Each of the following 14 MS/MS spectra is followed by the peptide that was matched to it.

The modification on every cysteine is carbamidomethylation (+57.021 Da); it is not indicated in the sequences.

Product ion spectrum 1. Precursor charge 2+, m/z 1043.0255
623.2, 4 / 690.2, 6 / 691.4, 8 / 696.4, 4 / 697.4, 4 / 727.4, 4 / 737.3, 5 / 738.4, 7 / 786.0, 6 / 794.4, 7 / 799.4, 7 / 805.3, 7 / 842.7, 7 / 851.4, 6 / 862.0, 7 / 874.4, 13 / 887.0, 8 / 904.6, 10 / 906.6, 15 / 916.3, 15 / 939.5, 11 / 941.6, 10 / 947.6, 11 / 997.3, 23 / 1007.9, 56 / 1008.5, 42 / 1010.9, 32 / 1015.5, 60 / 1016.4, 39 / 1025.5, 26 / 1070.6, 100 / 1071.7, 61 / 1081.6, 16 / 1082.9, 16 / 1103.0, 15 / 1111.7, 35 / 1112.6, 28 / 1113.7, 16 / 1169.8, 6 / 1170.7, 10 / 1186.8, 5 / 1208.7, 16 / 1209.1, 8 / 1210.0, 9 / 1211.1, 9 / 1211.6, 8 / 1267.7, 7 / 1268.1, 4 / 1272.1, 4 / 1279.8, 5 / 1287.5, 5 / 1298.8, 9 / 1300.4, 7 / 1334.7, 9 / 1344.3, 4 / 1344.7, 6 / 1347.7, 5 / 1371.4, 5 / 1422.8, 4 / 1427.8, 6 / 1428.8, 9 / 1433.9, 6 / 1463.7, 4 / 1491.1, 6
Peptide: TDFYMEEVPVTAIEVITK (90%)
Chemical formula: C95H149N19O31S
Monoisotopic mass: 2084.0388 Da
Error: -1.1 ppm
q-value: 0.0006
Species: Saccharomyces cerevisiae
Residues the ladder does not order: T1-M5, P9-V10, T11-K18
Annotation:
874.4	y8
916.3	b7
997.3	b8-18
1015.5	b8
1016.4	b8+i
1070.6	y10
1071.7	y10+i
1169.8	y11
1211.6	b10
1298.8	y12
1427.8	y13

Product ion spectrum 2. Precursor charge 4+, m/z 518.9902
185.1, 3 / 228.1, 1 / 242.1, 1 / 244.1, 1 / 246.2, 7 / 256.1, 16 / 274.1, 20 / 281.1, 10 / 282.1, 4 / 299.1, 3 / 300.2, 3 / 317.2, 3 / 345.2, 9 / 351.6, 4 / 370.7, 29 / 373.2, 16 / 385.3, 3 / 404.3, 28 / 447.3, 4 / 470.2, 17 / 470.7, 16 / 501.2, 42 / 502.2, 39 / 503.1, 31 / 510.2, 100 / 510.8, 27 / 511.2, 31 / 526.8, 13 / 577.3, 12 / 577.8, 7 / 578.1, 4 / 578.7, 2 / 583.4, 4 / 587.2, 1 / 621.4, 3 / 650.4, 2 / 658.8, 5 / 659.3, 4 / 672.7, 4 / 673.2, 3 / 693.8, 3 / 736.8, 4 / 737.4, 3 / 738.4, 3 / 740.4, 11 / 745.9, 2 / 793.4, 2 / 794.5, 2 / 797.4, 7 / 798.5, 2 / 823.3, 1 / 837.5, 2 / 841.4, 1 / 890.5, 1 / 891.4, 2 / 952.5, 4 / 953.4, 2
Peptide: GHTSSISSYTPNQNEHASR (90%)
Chemical formula: C84H129N29O33
Monoisotopic mass: 2071.9308 Da
Error: +0.5 ppm
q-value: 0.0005
Species: Saccharomyces cerevisiae
Residues the ladder does not order: G1-I6, P11-R19
Annotation:
470.2	b5 or y4
526.8	y9^2
577.3	y10^2
583.4	b6
659.3	y11^2
745.9	y13^2

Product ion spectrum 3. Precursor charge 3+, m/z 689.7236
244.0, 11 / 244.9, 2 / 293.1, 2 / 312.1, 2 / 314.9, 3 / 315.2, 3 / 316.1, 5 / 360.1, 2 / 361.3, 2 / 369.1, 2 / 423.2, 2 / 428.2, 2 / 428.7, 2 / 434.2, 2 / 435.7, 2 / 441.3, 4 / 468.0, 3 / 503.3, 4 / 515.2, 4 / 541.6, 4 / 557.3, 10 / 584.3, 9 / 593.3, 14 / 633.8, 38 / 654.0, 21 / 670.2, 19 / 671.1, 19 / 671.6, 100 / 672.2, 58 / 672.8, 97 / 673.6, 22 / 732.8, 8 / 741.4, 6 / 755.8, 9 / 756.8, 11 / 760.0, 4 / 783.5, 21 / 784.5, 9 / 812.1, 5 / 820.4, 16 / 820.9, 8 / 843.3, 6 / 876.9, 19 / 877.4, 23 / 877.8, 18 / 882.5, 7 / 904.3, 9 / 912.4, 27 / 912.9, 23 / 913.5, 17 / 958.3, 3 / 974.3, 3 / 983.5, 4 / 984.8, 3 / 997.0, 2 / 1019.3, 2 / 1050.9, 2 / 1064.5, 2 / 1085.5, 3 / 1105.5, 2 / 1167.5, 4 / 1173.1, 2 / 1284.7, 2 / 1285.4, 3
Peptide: QVTEESPSLLTVIIEIAPK (90%)
Chemical formula: C93H159N21O31
Monoisotopic mass: 2066.1511 Da
Error: -1.0 ppm
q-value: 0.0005
Species: Saccharomyces cerevisiae
Residues the ladder does not order: Q1-L10, P18-K19
Annotation:
244.0	y2
315.2	y3
428.2	y4
557.3	y5
584.3	b11-18^2
593.3	b11^2
633.8	b12-18^2
670.2	y6
755.8	b14^2
783.5	y7
784.5	y7+i
820.4	b15^2
877.4	b16^2
882.5	y8
912.4	b17^2
983.5	y9
1167.5	b11-18

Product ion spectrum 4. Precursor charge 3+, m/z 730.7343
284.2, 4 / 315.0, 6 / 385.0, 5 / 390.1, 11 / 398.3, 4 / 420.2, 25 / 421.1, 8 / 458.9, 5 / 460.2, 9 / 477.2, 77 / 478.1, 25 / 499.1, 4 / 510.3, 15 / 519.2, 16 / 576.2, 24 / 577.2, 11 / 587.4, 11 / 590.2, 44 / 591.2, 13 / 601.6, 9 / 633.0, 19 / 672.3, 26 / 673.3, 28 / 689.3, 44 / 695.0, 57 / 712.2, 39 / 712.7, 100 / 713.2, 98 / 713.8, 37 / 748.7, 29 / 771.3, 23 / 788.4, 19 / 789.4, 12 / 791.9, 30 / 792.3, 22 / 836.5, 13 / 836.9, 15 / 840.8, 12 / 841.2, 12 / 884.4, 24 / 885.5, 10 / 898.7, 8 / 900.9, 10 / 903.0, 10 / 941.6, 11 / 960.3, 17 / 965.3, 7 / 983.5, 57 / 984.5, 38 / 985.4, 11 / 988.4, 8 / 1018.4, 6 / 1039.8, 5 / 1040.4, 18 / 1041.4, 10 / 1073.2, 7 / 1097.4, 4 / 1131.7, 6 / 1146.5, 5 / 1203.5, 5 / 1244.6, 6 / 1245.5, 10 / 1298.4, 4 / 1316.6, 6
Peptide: VAILIYSVDDIIATLAENEK (90%)
Chemical formula: C99H164N22O33
Monoisotopic mass: 2189.1831 Da
Error: -0.9 ppm
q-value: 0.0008
Species: Saccharomyces cerevisiae
Residues the ladder does not order: V1-I3, S7-I11, I12-L15, N18-K20
Annotation:
284.2	b3
390.1	y3
510.3	b5
519.2	y4
590.2	y5
591.2	y5+i
601.6	b11^2
673.3	b6
791.9	b15-18^2
836.9	b16^2
840.8	y15^2
900.9	b17^2
988.4	y9

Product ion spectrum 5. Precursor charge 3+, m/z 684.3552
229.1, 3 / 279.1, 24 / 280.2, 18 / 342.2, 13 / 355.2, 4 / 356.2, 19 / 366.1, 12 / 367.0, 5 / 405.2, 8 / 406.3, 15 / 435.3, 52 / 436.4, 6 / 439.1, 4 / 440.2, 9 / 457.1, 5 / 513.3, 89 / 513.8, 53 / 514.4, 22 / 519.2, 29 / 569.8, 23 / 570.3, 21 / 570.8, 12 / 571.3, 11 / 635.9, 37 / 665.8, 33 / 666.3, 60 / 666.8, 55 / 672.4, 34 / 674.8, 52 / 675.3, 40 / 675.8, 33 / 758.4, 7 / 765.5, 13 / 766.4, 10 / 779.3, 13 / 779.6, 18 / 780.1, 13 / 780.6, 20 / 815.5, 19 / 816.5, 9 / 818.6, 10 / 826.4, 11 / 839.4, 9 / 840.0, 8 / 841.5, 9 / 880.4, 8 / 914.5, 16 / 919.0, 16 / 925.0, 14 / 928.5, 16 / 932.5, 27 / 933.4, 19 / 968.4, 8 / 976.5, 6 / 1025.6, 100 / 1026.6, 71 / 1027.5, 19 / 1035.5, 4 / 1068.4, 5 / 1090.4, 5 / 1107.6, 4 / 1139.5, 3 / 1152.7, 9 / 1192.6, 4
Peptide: ITGKIVSVNNYEREGTDR (90%)
Chemical formula: C86H143N27O31
Monoisotopic mass: 2050.0443 Da
Error: -0.3 ppm
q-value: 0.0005
Species: Saccharomyces cerevisiae
Residues the ladder does not order: I1-T2, G3-K4, I5-N9, Y11-R18
Annotation:
457.1	b9^2
513.3	b5 or y8^2
513.8	b10^2 or y13^3
570.3	y9^2
780.6	b8-18
826.4	y14^2
919.0	y16^2
1025.6	y8
1139.5	y9

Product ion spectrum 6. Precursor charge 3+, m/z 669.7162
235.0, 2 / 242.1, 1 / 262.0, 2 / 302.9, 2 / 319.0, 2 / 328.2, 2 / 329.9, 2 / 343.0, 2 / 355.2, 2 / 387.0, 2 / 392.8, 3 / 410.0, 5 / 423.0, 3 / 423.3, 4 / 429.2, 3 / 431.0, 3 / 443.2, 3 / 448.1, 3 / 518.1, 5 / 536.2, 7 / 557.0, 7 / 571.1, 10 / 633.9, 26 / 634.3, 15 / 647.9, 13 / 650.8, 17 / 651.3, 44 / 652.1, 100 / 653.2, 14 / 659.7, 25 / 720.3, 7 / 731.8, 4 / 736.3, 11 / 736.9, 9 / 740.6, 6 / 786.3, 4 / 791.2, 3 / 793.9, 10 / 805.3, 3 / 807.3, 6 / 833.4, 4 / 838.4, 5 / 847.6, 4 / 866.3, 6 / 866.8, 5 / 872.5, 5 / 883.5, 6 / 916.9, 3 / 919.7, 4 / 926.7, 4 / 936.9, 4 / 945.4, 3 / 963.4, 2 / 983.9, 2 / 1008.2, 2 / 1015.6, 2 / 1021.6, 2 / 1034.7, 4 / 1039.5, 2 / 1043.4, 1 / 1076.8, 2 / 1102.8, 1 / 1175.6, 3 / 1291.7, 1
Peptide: LESVVMPVIFTALALFTR (90%)
Chemical formula: C95H155N21O24S
Monoisotopic mass: 2006.1275 Da
Error: -0.3 ppm
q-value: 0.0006
Species: Saccharomyces cerevisiae
Residues the ladder does not order: L1-V4, M6-I9, F10-T11, L13-A14
Annotation:
423.3	y3
429.2	b4
536.2	y4
720.3	y6
736.3	b14^2
740.6	y13^2
791.2	y7
866.3	b16^2
916.9	b17^2
1039.5	y9

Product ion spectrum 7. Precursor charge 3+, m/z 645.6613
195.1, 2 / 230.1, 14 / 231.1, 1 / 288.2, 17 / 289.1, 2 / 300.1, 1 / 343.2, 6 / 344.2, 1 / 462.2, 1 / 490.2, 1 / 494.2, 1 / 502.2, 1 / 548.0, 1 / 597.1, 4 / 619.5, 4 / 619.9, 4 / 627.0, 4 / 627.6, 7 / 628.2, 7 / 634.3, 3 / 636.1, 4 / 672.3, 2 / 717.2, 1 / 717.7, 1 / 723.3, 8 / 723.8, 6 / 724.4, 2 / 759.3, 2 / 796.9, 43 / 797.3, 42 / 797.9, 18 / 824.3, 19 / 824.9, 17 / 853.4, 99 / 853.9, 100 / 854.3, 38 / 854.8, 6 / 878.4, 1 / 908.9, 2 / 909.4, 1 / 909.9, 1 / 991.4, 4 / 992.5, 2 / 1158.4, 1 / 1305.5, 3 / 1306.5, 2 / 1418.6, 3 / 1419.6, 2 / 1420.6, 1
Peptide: TQIFDDVEVEKEVDIR (90%)
Chemical formula: C84H135N21O31
Monoisotopic mass: 1933.9633 Da
Error: -0.6 ppm
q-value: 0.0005
Species: Saccharomyces cerevisiae
Residues the ladder does not order: T1-Q2, D5-D14, I15-R16
Annotation:
230.1	b2
288.2	y2
343.2	b3
723.3	y12^2
796.9	y13^2
824.3	b14^2
853.9	y14^2

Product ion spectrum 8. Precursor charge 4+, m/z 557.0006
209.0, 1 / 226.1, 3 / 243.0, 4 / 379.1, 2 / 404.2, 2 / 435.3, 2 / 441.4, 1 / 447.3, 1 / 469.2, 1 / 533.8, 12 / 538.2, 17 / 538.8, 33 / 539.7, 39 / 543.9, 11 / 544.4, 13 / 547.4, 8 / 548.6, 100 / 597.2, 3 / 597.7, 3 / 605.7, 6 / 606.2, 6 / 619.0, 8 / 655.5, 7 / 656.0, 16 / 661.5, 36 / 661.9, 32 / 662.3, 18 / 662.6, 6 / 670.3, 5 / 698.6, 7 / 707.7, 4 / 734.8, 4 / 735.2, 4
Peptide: NQEKEQEEQQQQEGHNNK (90%)
Chemical formula: C87H137N31O38
Monoisotopic mass: 2223.9741 Da
Error: -0.4 ppm
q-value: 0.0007
Species: Saccharomyces cerevisiae
Residues the ladder does not order: N1-Q2, K4-Q6, Q9-K18
Annotation:
226.1	b2-17
379.1	b6^2
605.7	y10^2
619.0	y15^3
661.9	y16^3
670.3	y11^2
734.8	y12^2

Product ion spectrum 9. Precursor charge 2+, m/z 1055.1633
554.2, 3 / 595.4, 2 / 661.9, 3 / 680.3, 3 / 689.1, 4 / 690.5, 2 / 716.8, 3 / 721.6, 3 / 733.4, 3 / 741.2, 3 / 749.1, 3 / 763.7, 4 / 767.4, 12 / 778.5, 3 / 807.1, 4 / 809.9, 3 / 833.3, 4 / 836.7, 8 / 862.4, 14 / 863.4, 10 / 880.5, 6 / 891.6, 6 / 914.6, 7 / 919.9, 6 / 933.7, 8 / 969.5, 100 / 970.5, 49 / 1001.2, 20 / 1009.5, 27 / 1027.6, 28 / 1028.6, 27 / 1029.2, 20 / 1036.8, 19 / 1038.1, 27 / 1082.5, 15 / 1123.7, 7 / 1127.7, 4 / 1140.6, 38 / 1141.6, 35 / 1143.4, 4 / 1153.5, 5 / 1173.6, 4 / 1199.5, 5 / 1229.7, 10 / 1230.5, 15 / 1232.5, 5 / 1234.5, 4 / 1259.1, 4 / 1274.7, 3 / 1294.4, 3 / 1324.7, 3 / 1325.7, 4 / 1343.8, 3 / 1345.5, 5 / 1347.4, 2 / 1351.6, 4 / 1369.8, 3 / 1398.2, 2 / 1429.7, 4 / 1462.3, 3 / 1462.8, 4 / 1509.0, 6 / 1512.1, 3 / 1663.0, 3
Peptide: IINIILSLFLPPVAVFLAR (90%)
Chemical formula: C105H173N23O22
Monoisotopic mass: 2108.3126 Da
Error: -0.2 ppm
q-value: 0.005
Species: Saccharomyces cerevisiae
Residues the ladder does not order: I1-L6, P11-R19
Annotation:
680.3	b6
767.4	b7
862.4	b8-18
880.5	b8
969.5	y9
970.5	y9+i
1009.5	b9-18
1027.6	b9
1082.5	y10
1123.7	b10-17
1140.6	b10
1229.7	y11
1324.7	y12-18
1325.7	y12-17
1429.7	y13

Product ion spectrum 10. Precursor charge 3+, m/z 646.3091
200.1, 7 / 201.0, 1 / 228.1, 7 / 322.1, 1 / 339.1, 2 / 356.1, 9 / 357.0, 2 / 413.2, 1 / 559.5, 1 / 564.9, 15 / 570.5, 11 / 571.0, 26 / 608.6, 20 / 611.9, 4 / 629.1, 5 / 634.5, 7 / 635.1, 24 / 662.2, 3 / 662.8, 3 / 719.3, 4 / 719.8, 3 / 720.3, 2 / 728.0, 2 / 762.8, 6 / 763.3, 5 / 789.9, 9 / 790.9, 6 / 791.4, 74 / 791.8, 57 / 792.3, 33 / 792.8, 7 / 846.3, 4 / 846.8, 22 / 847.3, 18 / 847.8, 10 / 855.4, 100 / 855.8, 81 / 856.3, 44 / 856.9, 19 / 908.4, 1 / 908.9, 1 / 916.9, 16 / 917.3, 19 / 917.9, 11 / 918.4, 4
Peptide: NLQGSNGGYAWEDEIKR (90%)
Chemical formula: C83H125N25O29
Monoisotopic mass: 1935.9075 Da
Error: -1.0 ppm
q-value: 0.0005
Species: Saccharomyces cerevisiae
Residues the ladder does not order: G7-R17
Annotation:
200.1	a2
228.1	b2
356.1	b3
357.0	b3+i
413.2	b4
571.0	y15^3
608.6	y16^3
662.2	y11^2
719.3	y12^2
762.8	y13^2
791.4	y14^2
846.8	y15-18^2 or y15-17^2
855.4	y15^2

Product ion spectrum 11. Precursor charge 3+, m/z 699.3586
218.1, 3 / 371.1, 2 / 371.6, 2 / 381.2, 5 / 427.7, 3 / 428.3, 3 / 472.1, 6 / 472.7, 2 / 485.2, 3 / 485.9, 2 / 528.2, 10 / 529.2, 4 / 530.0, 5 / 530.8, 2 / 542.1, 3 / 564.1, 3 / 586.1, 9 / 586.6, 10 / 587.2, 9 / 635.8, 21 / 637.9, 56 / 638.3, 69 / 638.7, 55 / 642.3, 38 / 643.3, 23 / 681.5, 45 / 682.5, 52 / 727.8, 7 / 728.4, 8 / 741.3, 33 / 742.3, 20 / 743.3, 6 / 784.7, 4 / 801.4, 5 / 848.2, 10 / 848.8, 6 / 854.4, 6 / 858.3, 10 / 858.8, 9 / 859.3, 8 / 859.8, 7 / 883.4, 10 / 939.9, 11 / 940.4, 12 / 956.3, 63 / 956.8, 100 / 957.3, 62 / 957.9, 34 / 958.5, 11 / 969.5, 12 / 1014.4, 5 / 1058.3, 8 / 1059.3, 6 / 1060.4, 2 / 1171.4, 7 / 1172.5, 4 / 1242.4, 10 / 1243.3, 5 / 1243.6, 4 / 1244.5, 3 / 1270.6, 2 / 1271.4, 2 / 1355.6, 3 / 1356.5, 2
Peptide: AIPLTMEEELDLVNFYAK (99%)
Chemical formula: C96H150N20O30S
Monoisotopic mass: 2095.0547 Da
Error: -0.4 ppm
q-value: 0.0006
Species: Saccharomyces cerevisiae
Residues the ladder does not order: A1-I2, P3-T5, M6-E9, A17-K18
Annotation:
218.1	y2
371.1	y6^2
381.2	y3
427.7	y7^2
485.2	y8^2
528.2	y4
529.2	y4+i
642.3	y5
727.8	b13^2
741.3	y6
742.3	y6+i
801.4	y13^2
854.4	y7
858.3	b15^2
940.4	b16^2
956.8	y16^2
969.5	y8
1014.4	b9
1242.4	b11
1243.3	b11+i
1355.6	b12
1356.5	b12+i

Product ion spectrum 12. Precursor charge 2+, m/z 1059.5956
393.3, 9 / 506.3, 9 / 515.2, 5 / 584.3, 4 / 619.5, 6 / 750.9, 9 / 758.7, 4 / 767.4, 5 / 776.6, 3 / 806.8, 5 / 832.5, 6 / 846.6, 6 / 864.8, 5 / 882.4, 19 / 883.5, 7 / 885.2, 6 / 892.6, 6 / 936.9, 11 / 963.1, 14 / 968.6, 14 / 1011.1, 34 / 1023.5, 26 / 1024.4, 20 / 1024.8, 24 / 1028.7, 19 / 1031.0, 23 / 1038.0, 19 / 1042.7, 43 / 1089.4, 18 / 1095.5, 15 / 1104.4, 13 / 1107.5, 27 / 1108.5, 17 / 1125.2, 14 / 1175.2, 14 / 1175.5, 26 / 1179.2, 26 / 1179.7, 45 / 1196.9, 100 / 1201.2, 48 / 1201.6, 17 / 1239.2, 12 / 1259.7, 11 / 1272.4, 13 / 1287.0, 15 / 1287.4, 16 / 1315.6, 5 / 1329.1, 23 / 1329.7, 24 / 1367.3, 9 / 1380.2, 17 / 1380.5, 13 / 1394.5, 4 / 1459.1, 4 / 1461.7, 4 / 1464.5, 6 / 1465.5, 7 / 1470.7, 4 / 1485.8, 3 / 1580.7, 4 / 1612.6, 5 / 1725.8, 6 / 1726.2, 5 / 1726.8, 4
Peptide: LAQLLDDLEFNQVIIFVK (90%)
Chemical formula: C100H160N22O28
Monoisotopic mass: 2117.1772 Da
Error: -0.3 ppm
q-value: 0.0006
Species: Saccharomyces cerevisiae
Residues the ladder does not order: L1-L8, F10-N11, Q12-V13, F16-K18
Annotation:
393.3	y3
506.3	y4
619.5	y5
882.4	b8
883.5	b8+i
1011.1	b9
1107.5	y9
1108.5	y9+i
1272.4	b11
1612.6	b14
1725.8	b15

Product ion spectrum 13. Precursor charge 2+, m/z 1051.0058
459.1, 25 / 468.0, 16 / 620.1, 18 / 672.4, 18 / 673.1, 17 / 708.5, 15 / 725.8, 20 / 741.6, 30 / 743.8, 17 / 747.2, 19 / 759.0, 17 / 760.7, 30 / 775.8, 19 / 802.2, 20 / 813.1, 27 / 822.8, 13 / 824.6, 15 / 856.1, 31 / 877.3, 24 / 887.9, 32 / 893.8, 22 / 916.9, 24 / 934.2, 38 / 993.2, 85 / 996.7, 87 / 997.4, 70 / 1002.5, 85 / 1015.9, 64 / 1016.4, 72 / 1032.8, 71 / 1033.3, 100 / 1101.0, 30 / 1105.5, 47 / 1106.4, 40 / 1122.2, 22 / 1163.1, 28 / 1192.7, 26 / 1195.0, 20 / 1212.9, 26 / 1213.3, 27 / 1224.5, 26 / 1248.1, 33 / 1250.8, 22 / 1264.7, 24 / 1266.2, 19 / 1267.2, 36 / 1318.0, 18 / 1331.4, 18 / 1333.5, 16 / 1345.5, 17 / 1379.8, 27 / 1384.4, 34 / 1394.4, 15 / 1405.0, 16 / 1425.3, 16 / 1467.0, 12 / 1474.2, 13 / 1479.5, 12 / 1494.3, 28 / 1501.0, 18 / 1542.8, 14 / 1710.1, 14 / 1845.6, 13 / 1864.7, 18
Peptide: (ac)-MEGVYFNIDNGFIEGVVR (90%)
Chemical formula: C95H141N23O29S
Monoisotopic mass: 2099.9986 Da
Error: -0.8 ppm
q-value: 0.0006
Species: Saccharomyces cerevisiae
Residues the ladder does not order: M1-V4, Y5-I8, D9-F12, E14-R18
Annotation:
459.1	b4
672.4	y6
996.7	b8
1105.5	y10
1106.4	y10+i
1542.8	b13

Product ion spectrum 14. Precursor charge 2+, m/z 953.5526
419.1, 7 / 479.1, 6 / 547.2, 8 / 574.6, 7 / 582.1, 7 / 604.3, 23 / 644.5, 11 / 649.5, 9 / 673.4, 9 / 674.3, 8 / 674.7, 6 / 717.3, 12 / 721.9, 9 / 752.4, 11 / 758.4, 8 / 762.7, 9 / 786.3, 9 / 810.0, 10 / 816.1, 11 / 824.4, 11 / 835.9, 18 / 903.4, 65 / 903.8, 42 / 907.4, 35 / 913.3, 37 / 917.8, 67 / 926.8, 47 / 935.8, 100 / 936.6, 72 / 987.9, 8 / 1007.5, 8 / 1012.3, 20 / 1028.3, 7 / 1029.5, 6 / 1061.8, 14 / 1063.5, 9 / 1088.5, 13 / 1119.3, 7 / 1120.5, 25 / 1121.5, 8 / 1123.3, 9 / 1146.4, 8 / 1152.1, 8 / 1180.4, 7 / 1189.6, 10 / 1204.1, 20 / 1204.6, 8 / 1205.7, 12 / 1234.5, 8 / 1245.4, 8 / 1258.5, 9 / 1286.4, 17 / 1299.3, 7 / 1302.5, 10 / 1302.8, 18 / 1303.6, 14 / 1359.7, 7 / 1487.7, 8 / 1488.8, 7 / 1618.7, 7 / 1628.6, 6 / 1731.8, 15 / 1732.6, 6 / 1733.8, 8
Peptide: GILYLLIFQQIGQMLR (90%)
Chemical formula: C90H148N22O21S
Monoisotopic mass: 1905.0910 Da
Error: -0.2 ppm
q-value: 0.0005
Species: Saccharomyces cerevisiae
Residues the ladder does not order: G1-L6, F8-Q9
Annotation:
547.2	y4
604.3	y5
673.4	b6
717.3	y6
758.4	a7
786.3	b7
1061.8	b9
1120.5	y9
1121.5	y9+i
1189.6	b10
1302.8	b11
1303.6	b11+i
1359.7	b12
1487.7	b13
1488.8	b13+i
1618.7	b14
1731.8	b15
1732.6	b15+i

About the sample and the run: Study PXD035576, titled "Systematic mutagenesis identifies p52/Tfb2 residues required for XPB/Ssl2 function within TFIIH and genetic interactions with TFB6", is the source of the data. The material is from Saccharomyces cerevisiae. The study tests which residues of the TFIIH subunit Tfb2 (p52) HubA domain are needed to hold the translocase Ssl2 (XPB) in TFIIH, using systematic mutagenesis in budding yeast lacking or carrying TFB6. The enzyme used for digestion was trypsin. Recorded on Orbitrap Eclipse. The fragment scans are low resolution (about ±0.5 m/z).